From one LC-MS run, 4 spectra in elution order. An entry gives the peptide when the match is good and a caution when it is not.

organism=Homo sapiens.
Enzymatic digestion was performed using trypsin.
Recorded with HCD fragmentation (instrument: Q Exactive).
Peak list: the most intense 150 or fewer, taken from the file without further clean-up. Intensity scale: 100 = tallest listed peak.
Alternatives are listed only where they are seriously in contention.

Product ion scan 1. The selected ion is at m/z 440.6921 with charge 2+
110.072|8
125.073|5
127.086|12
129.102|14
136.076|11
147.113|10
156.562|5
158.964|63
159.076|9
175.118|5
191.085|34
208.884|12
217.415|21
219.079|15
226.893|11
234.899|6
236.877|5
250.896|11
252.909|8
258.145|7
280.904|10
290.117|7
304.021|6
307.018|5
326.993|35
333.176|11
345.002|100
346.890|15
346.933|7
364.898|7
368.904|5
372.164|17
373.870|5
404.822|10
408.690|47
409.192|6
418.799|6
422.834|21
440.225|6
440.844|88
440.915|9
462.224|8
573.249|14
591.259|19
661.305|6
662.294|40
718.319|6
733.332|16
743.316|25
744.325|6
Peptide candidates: {"M(+15.99)AAEEE(+57.02)K": 0.45, "M(+15.99)AAEE(+57.02)EK": 0.25}
The site of the modification is ambiguous.
Assignments (best match):
y1: 147.113
y2: 333.176
y3: 462.224
y4: 591.259
y5: 662.294
y6: 733.332
b2: 219.079
b3: 290.117
y1-H2O: 129.102
y4-H2O: 573.249
a2: 191.085
p-CH4SO 2+: 408.690
p-CH4SO 2+ isotope: 409.192

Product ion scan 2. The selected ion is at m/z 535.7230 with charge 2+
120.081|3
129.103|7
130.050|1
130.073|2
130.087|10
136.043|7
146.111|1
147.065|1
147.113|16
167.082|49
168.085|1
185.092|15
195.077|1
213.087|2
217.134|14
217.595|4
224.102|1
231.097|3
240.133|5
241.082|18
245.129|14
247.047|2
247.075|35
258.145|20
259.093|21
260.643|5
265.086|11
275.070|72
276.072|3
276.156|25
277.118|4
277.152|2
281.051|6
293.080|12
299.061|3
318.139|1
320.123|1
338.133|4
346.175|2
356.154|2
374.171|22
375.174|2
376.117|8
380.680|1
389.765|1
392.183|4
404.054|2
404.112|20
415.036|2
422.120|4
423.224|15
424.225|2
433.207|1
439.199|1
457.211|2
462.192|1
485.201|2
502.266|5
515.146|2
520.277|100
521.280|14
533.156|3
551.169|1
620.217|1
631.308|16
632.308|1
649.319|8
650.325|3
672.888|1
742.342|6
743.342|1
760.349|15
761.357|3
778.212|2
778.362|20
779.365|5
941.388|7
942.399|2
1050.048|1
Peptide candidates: {"EM(+31.99)EEPFEK": 0.90}
Assignments:
y1: 147.113
y2: 276.156
y3: 423.224
y4: 520.277
y4 2+: 260.643
y5: 649.319
y6: 778.362
y7: 941.388
b2: 293.080
b3: 422.120
b4: 551.169
y1-H2O: 129.103
y1-NH3: 130.087
y2-H2O: 258.145
y4-H2O: 502.266
y5-H2O: 631.308
y6-H2O: 760.349
y6-H2O 2+: 380.680
y7-H2O 2+: 462.192
b2-H2O: 275.070
b3-H2O: 404.112
b4-H2O: 533.156
a2: 265.086
internal-PF-CO: 217.134
internal-EE-CO: 231.097
internal-EE-H2O: 241.082
internal-PF: 245.129
internal-EE: 259.093
internal-FE: 277.118
internal-EPF: 374.171
imm F: 120.081
b2-H2O isotope: 276.072
internal-EPF isotope: 375.174
y3 isotope: 424.225
y4 isotope: 521.280
y5-H2O isotope: 632.308
y5 isotope: 650.325
y6-H2O isotope: 761.357
y6 isotope: 779.365
y7 isotope: 942.399

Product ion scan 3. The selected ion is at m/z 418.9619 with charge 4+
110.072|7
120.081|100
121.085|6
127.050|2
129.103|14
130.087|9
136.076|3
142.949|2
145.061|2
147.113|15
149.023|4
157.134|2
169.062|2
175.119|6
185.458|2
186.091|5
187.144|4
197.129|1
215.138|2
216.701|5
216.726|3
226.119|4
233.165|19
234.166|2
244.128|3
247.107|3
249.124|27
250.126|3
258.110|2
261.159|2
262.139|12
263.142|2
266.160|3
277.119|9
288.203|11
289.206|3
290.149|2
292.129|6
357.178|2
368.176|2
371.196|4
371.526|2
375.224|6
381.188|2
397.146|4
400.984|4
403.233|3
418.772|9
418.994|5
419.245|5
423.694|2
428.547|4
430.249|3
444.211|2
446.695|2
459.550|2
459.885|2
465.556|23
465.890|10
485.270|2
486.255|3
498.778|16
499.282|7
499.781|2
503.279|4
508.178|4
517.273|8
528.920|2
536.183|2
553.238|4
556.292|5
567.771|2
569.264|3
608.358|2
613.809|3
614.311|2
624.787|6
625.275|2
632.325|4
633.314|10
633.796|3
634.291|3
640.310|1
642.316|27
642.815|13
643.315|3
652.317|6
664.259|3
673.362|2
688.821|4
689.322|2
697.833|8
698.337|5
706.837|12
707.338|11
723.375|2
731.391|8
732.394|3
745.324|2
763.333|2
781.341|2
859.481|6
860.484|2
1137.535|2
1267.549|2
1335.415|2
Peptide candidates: {"LFEGDDHKVEQLDK": 0.99}
Specificity: one end was not made by the enzyme
Assignments:
y1: 147.113
y2: 262.139
y3: 375.224
y4: 503.279
y5: 632.325
y6: 731.391
y7: 859.481
y7 2+: 430.249
y8 2+: 498.778
y9 2+: 556.292
y9 3+: 371.196
y10 2+: 613.809
y11 2+: 642.316
y11 3+: 428.547
y12 2+: 706.837
b2: 261.159
y1-H2O: 129.103
y1-NH3: 130.087
y2-H2O: 244.128
y4-H2O: 485.270
y4-NH3: 486.255
y11-H2O 2+: 633.314
y11-NH3 2+: 633.796
b12-NH3 2+: 697.833
a2: 233.165
internal-FE-CO: 249.124
internal-EQ: 258.110
internal-HK: 266.160
internal-FE: 277.119
internal-VEQ: 357.178
internal-DHK: 381.188
imm H: 110.072
imm F: 120.081
imm F isotope: 121.085
a2 isotope: 234.166
internal-FE-CO isotope: 250.126
y2 isotope: 263.142
y9 3+ isotope: 371.526
y8 2+ isotope: 499.282
y8 2+ 2nd isotope: 499.781
y10 2+ isotope: 614.311
y11 2+ isotope: 642.815
y11 2+ 2nd isotope: 643.315
b12-NH3 2+ isotope: 698.337
y12 2+ isotope: 707.338
y6 isotope: 732.394
y7 isotope: 860.484

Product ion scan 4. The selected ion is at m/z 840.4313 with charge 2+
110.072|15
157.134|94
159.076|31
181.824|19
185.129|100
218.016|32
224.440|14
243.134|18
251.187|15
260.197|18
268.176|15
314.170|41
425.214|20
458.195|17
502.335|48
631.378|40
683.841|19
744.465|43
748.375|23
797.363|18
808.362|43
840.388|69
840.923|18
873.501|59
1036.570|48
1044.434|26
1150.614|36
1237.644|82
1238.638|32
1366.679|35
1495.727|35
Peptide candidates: {"ALEESNYELEGK(+57.02)IK": 0.70}
Assignments:
y2: 260.197
y4: 502.335
y5: 631.378
y6: 744.465
y7: 873.501
y8: 1036.570
y9: 1150.614
y10: 1237.644
y11: 1366.679
y11 2+: 683.841
y12: 1495.727
y12 2+: 748.375
b2: 185.129
b3: 314.170
a2: 157.134
internal-LE: 243.134
y10 isotope: 1238.638